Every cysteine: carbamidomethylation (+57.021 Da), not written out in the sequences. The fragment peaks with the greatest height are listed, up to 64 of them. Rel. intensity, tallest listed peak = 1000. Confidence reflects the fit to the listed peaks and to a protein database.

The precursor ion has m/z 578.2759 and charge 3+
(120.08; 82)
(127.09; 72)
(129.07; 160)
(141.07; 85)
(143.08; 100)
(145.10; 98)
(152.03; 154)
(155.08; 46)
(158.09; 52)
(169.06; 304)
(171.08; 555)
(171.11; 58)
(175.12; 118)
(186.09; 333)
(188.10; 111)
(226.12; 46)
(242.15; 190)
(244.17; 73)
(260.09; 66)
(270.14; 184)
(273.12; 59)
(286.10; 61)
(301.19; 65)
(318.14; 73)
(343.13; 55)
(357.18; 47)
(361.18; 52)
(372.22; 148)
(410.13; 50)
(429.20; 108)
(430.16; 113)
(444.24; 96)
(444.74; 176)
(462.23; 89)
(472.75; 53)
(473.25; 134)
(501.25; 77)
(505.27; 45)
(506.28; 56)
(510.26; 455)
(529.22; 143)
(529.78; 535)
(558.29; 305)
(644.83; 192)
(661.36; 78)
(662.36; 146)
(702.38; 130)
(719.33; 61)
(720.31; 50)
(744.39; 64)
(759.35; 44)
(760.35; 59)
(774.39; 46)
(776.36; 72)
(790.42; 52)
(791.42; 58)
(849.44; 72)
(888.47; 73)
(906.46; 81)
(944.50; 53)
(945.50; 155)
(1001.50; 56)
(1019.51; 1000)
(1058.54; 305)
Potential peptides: no confident match

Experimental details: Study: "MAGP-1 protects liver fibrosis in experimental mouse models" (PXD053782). Taxon: Mus musculus. Experimental condition: material: liver extracellular matrix scaffold; genotype: wild type (Mfap2+/+ littermate); treatment: carbon tetrachloride (CCl4) injection; time: 8 weeks of CCl4; extract: decellularized insoluble matrix, in-solution digest. Cleavage enzyme: trypsin. MS/MS on LTQ Orbitrap Elite, fragmentation by HCD.